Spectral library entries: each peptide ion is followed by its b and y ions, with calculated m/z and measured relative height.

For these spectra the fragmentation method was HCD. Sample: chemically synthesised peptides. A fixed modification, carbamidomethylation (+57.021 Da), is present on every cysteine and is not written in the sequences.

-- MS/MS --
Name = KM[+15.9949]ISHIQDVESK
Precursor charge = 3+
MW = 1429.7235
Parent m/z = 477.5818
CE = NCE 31
#Mass  Relative intensity  ion
147.113  32  y1
195.114  4  b3 2+
234.145  86  y2
307.160  19  b5 2+
363.187  10  y3
363.702  8  b6 2+
409.716  9  y7 2+
427.731  11  b7 2+
462.256  22  y4
476.254  7  b4
478.246  100  y8 2+
485.245  56  b8 2+
521.762  15  y9 2+
534.779  18  b9 2+
577.283  29  y5
578.304  25  y10 2+
599.300  23  b10 2+
613.313  51  b5
642.816  9  b11 2+
651.822  36  y11 2+
705.341  37  y6
726.397  9  b6
818.425  13  y7
1042.516  5  y9

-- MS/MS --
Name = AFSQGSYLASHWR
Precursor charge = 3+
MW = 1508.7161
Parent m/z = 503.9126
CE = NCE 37
#Mass  Relative intensity  ion
175.119  20  y1
219.113  22  b2
249.632  6  y3 2+
293.148  5  y4 2+
306.145  2  b3
328.667  8  y5 2+
361.198  23  y2
385.209  7  y6 2+
466.741  3  y7 2+
498.257  18  y3
510.257  3  y8 2+
538.767  7  y9 2+
585.289  57  y4
646.313  3  y11 2+
656.326  100  y5
769.410  53  y6
932.474  23  y7
1019.506  15  y8
1076.527  54  y9

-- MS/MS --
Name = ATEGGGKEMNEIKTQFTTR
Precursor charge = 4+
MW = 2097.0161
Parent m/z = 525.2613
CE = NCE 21
#Mass  Relative intensity  ion
173.092  23  b2
175.119  1  y1
302.135  2  b3
359.156  1  b4
377.214  1  y3
413.223  1  y10 3+
441.246  1  y7 2+
456.903  1  y11 3+
482.901  1  b14 3+
497.788  5  y8 2+
524.283  1  y4
552.735  1  b11 2+
561.622  3  y14 3+
562.309  4  y9 2+
580.630  9  y15 3+
599.637  60  y16 3+
619.330  5  y10 2+
641.975  1  b18 3+
642.651  100  y17 3+
676.334  8  y18 3+
684.851  1  y11 2+
730.337  1  b8
753.389  1  y6

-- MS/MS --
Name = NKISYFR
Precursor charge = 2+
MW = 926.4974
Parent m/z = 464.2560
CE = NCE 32
#Mass  Relative intensity  ion
175.119  11  y1
243.145  20  b2
322.187  5  y2
343.187  1  y5 2+
356.229  15  b3
407.235  10  y6 2+
443.261  1  b4
485.251  7  y3
572.283  100  y4
606.325  1  b5
685.367  98  y5
753.393  1  b6
813.462  2  y6

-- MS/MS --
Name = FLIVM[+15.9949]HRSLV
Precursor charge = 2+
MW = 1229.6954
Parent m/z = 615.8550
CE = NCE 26
#Mass  Relative intensity  ion
261.160  89  b2
374.244  34  b3
379.703  10  y6 2+
429.237  21  y7 2+
473.312  10  b4
474.303  17  y4
485.779  83  y8 2+
500.773  17  b8 2+
542.321  28  y9 2+
557.315  52  b9 2+
611.362  42  y5
758.398  63  y6
857.466  100  y7
970.550  70  y8

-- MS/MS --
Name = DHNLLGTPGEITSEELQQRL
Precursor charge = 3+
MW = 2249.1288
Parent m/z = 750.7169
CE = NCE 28
#Mass  Relative intensity  ion
132.102  3  y1
253.093  8  b2
288.203  13  y2
367.136  6  b3
416.262  19  y3
453.227  1  b9 2+
480.220  19  b4
501.764  3  y8 2+
517.749  10  b10 2+
544.320  31  y4
552.288  5  y9 2+
574.291  5  b11 2+
593.304  22  b5
608.830  2  y10 2+
624.815  8  b12 2+
650.326  12  b6
657.404  19  y5
673.352  2  y11 2+
750.389  100  y13 2+
751.373  80  b7
786.447  25  y6
797.373  4  b15 2+
905.448  4  b9
915.489  18  y7
1002.521  31  y8
1034.490  27  b10
1103.569  37  y9
1147.574  9  b11
1216.653  6  y10
1248.622  2  b12
1402.717  2  y12

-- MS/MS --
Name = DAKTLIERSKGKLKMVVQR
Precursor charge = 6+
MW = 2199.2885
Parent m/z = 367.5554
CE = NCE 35
#Mass  Relative intensity  ion
175.119  57  y1
187.071  6  b2
201.627  3  y3 2+
254.155  2  y6 3+
303.178  100  y2
315.166  5  b3
380.729  6  y6 2+
402.246  76  y3
416.214  14  b4
425.264  3  y11 3+
437.271  5  y7 2+
477.298  4  y12 3+
501.314  40  y4
501.318  40  y8 2+
520.312  21  y13 3+
523.654  2  b14 3+
558.007  21  y14 3+
595.701  3  y15 3+
629.384  4  y16 3+
632.355  32  y5
637.392  3  y11 2+
760.450  9  y6
873.534  4  y7

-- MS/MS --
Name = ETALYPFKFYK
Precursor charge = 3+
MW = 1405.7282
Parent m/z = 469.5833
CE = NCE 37
#Mass  Relative intensity  ion
147.113  29  y1
231.098  4  b2
302.135  2  b3
310.176  26  y2
366.708  6  y5 2+
415.234  95  y6 2+
457.245  47  y3
496.766  20  y7 2+
585.340  39  y4
588.826  1  y9 2+
732.408  52  y5
829.461  100  y6
992.524  14  y7

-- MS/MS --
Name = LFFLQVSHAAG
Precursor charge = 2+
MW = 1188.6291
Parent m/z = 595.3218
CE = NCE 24
#Mass  Relative intensity  ion
147.076  4  y2
218.114  3  y3
261.160  100  b2
335.169  3  y7 2+
355.172  13  y4
391.711  2  y8 2+
408.228  49  b3
442.204  27  y5
465.246  28  y9 2+
486.769  12  b8 2+
521.312  10  b4
522.287  37  b9 2+
538.780  7  y10 2+
541.273  31  y6
557.806  24  b10 2+
649.371  7  b5
669.331  47  y7
748.439  6  b6
782.416  44  y8
835.471  2  b7
929.484  91  y9
972.530  2  b8
1043.567  5  b9
1076.552  9  y10